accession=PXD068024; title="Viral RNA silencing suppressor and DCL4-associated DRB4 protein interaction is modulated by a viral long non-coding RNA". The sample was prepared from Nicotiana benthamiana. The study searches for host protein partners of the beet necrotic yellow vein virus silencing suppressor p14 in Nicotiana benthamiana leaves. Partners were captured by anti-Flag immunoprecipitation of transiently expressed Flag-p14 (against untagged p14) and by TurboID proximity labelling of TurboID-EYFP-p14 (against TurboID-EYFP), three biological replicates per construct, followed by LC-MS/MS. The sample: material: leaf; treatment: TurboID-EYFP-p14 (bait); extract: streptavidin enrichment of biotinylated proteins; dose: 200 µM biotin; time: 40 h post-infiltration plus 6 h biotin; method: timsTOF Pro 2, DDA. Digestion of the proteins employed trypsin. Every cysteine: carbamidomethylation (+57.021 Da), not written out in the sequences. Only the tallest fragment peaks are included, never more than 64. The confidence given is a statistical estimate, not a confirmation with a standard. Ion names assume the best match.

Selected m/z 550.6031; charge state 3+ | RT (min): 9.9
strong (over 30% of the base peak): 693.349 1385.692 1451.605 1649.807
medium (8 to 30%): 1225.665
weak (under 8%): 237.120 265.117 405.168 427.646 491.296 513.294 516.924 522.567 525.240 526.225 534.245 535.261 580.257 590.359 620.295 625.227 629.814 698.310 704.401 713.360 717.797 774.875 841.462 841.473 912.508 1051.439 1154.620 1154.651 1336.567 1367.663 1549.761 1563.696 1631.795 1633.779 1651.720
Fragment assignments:
- 491.296: y4
- 590.359: y5 +V
- 704.401: y6 +N
- 841.462: y7 +H
- 912.508: y8 +A
- 513.294: y9++ +I
- 1154.620: y10 +E
- 1225.665: y11 +A
- 1385.692: y12 +C
- 693.349: y12++
- 774.875: y13++ +Y
- 516.924: y13+++
- 265.117: b2 +TY
- 625.227: b5 +CAE
- 580.257: b10++
- 237.120: a2
- 1649.807: p
Shortlist:
1. TYCAEIAHNVSTRK: confident, 99%
Mods: only the fixed ones; Molecular formula: C69H112N22O23S; Share of listed intensity explained: 71%; Residues the ladder does not order: S11-K14